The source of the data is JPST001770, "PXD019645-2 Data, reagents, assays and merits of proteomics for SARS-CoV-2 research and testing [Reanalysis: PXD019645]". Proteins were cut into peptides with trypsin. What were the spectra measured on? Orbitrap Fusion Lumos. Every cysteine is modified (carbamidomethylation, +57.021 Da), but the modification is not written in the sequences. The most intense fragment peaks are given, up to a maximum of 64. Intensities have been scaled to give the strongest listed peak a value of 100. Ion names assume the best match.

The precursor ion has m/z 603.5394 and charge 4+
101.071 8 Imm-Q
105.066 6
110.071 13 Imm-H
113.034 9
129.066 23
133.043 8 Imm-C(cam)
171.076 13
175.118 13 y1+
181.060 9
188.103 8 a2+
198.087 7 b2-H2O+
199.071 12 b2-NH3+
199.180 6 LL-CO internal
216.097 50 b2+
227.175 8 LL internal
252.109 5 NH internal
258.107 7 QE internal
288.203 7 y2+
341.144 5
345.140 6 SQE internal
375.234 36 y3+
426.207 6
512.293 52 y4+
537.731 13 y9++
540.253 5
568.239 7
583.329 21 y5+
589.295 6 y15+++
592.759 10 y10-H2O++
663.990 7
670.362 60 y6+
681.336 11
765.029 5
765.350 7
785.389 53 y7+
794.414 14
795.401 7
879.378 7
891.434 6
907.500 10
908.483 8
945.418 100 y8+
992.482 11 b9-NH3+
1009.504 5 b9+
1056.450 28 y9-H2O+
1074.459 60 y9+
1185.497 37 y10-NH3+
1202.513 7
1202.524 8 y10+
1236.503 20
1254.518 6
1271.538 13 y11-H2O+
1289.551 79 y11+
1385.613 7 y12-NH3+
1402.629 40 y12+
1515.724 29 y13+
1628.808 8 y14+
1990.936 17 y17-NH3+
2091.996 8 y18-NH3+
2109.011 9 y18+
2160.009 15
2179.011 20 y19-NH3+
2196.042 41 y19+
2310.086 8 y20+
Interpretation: TNSTQNHLLLSQECDSAHSLR (confidence 0.99)
Mods: only the fixed ones; Formula: C97H159N33O37S; Theoretical neutral mass: 2410.1295 Da; Backbone bonds with an ion: 18 of 20; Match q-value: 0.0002; Precursor neutral mass: 2410.128 Da